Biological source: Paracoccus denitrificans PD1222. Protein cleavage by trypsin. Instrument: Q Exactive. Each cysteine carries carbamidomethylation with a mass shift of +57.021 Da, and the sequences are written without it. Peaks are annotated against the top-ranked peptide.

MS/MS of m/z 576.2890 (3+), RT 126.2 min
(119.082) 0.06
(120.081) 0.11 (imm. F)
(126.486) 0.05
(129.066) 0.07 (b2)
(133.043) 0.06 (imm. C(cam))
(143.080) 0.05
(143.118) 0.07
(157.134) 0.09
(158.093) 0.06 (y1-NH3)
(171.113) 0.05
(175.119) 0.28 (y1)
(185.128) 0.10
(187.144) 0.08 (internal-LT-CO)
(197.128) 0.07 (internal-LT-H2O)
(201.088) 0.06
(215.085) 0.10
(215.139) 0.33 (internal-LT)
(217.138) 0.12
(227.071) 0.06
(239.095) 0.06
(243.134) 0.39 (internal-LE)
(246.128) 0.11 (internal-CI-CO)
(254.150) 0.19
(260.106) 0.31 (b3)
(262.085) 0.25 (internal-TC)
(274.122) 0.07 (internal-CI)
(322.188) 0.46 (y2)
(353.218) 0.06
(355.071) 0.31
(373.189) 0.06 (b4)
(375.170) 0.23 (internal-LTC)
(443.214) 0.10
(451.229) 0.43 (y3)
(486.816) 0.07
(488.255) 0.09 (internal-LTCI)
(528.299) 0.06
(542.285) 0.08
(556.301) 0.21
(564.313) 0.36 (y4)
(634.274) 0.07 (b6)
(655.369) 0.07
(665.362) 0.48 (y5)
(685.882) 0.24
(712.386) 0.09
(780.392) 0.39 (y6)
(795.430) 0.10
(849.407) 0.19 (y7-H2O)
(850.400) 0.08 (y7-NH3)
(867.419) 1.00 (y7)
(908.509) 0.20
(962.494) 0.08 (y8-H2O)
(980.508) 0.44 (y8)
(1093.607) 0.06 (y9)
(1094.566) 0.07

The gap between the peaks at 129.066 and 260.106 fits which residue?
The gap amounts to 131.040; the matching residue is methionine (M) at residue mass 131.040.

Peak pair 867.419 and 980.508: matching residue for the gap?
gap=113.089; residue=leucine or isoleucine (L/I); residue mass=113.084

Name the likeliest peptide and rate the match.
GAMLTCILSDTLEFR (prob. 99%)

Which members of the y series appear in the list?
y1, y2, y3, y4, y5, y6, y7, y8 and y9.

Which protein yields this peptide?
inorganic diphosphatase (Pden_3659, A1B882), residues 140 to 154.

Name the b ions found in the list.
b2, b3, b4 and b6.

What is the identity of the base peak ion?
Identity of m/z 867.419: y7 - the last 7 residues (SDTLEFR), charge 1+.